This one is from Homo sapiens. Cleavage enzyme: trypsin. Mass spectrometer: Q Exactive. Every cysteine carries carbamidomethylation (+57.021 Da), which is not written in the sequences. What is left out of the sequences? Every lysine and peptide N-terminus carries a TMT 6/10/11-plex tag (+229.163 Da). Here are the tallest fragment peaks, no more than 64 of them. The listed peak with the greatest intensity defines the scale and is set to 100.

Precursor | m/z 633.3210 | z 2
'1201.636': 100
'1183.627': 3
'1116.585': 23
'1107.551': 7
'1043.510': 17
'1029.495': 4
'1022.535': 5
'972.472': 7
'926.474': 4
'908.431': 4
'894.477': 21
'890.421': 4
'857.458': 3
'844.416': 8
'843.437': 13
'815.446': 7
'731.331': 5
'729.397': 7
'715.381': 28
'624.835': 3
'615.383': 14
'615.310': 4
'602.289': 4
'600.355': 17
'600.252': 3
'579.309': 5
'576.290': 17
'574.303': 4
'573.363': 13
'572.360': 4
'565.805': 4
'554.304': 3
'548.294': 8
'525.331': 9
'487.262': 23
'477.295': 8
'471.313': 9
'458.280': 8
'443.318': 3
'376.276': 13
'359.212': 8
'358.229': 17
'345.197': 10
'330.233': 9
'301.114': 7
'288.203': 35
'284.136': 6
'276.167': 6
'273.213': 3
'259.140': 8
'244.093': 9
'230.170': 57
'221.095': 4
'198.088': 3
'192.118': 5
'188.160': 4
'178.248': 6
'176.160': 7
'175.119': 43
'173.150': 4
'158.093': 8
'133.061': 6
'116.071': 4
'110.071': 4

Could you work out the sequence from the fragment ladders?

The precursor is at m/z 633.3210, its charge is 2+, and its neutral mass is 1264.627 Da.

b series read N-terminus first; origin at a proton (1.007):
b1 358.229: +357.222 = Q with the terminal +229.16
b2 471.313: +113.084 = L/I
b3 600.355: +129.042 = E
b4 715.381: +115.026 = D
b5 843.437: +128.056 = Q
How far from the last b ion to MH+ minus water? 404.19 = residues left unassigned

Putting the steps together: QLEDQ[gap 404.19]. This is not a full sequence. Leu and Ile weigh the same, so both are written L.

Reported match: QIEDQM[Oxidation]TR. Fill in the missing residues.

- M[Oxidation]TR: calculated 404.184, observed 404.19
Whole peptide: calculated 1264.628 Da, measured 1264.627.

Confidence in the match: very high, 99%
Labelled peaks: 230.170: intact tag | 175.119: y(1) | 715.381: b(4) | 487.262: y(4)-64 | 358.229: b(1) | 600.355: b(3) | 843.437: b(5) | 471.313: b(2) | 330.233: a(1) | 158.093: y(1)-17 | 259.140: y(2)-17 | 844.416: y(7)-64 | 972.472: b(6)-18 | 815.446: a(5) | 276.167: y(2) | 731.331: y(6)-64 | 602.289: y(5)-64 | 926.474: b(6)-64 | 572.360: a(3) | 443.318: a(2)